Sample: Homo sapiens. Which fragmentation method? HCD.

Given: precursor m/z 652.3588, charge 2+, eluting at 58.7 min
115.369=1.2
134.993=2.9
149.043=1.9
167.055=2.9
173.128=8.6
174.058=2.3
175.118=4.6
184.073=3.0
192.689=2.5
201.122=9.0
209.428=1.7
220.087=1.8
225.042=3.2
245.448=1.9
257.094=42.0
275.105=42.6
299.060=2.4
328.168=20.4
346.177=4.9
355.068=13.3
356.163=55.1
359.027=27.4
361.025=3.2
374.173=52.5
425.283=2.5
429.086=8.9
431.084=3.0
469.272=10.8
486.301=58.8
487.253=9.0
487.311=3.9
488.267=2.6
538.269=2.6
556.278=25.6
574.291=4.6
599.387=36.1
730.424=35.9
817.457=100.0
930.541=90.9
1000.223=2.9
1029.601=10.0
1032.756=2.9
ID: (+42.01)-MTVLSMLPTLR
Conf.: 99%
Monoisotopic mass: 1302.7040 Da
Precursor mass error: -0.7 ppm
Share of listed intensity explained: 84%
Source protein: Peroxisomal biogenesis factor 3 (PEX3, P56589)
Species: Homo sapiens
Order not fixed by the main ion series: P8-L10
Annotated peaks: 175.12 y1, 486.30 y4, 599.39 y5, 730.42 y6, 817.46 y7, 930.54 y8, 1029.60 y9, 174.06 b1, 275.11 b2, 374.17 b3, 487.25 b4, 574.29 b5, 469.27 y4-NH3, 257.09 b2-H2O, 356.16 b3-H2O, 556.28 b5-H2O, 346.18 a3, 173.13 internal-TV-CO, 201.12 internal-TV